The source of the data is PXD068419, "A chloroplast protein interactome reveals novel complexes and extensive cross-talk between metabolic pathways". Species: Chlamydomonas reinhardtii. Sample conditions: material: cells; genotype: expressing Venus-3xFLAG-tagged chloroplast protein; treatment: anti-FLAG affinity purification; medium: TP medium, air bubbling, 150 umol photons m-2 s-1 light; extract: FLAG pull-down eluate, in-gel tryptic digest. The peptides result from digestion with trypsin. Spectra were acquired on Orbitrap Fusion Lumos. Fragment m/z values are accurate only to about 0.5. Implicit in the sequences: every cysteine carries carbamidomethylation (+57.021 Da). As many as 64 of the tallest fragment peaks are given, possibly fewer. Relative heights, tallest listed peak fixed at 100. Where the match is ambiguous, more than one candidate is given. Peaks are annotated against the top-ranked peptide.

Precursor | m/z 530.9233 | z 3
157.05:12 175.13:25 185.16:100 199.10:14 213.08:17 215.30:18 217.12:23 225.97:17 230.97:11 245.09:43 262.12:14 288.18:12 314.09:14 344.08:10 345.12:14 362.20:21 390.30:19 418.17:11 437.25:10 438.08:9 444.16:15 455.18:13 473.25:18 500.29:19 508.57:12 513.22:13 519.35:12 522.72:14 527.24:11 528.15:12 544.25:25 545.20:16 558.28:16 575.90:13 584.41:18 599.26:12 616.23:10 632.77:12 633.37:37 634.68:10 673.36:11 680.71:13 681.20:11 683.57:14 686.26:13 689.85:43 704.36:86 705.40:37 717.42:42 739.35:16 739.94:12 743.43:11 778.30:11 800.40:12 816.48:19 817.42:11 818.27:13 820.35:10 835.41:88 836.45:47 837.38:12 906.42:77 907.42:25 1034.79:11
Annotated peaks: 390.30 = y3 | 519.35 = y4 | 633.37 = y5 | 704.36 = y6 | 835.41 = y7 | 418.17 = y7 2+ | 906.42 = y8 | 632.77 = y11 2+ | 689.85 = y12 2+ | 213.08 = b2 | 444.16 = b8 2+ | 185.16 = a2 | 739.35 = y13 2+ or b7-NH3 | 705.40 = y6 isotope | 836.45 = y7 isotope | 907.42 = y8 isotope
Best hit: LVDDNQAMANESRK
How sure: 99%
Modifications: none; Elemental formula: C63H107N21O25S; Calculated monoisotopic mass: 1589.7468 Da; Precursor error: +0.8 ppm; Explained intensity: 47%; Cleavages seen: 8 of 13; Protein's organism: Chlamydomonas reinhardtii; Stretches of unproven order: L1-V2, D4-Q6, S12-K14